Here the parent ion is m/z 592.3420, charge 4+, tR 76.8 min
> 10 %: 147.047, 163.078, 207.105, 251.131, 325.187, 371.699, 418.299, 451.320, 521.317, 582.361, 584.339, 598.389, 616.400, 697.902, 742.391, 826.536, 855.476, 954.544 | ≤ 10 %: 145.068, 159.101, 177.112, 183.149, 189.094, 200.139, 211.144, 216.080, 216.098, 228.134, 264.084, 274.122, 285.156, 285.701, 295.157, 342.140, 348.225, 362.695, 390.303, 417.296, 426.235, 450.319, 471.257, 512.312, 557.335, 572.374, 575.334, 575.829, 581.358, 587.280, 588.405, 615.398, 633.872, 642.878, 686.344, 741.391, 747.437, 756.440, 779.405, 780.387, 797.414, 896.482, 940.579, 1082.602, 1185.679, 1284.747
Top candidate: (+304.21)-IPTPLNTSGVQVIC(+57.02)MK(+304.21)
Confidence: near certain, 99%
Mods: a TMTpro tag on the N-terminus, carbamidomethylation on C14 and a TMTpro tag on K16 | Share of listed intensity explained: 65% | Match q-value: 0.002 | Source protein: AP-2 complex subunit mu (Ap2m1, P84091) | Position in protein: 324-339 | Species: Mus musculus | Observed mass: 2365.339 Da | Stretches of unproven order: P2-T3, P4-L5, T7-G9
Interpreted peaks:
int. PL-CO 183.149
int. LN-CO 200.139
int. PL 211.144
int. NT 216.098
int. LN 228.134
int. IC(+57.02) 274.122
int. GVQ 285.156
int. PLN 325.187
y3 2+ 371.699
a1 390.303
b1 418.299
int. TPLN 426.235
y1 451.320
y2 582.361
a3 588.405
b3-H2O 598.389
b3 616.400
y3 742.391
b5 826.536
y4 855.476
b6 940.579
y5 954.544
y6 1082.602
b9 1185.679
b10 1284.747

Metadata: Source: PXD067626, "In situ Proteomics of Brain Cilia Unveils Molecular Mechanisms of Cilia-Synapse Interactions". Material from Mus musculus was analysed. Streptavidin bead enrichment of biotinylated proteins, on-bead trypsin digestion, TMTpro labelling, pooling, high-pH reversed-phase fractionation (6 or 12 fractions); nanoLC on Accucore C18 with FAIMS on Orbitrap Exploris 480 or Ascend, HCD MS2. Sample details: extract: streptavidin-enriched biotinylated proteins; fraction: fraction 11. Digestion: trypsin. Frag. method: HCD.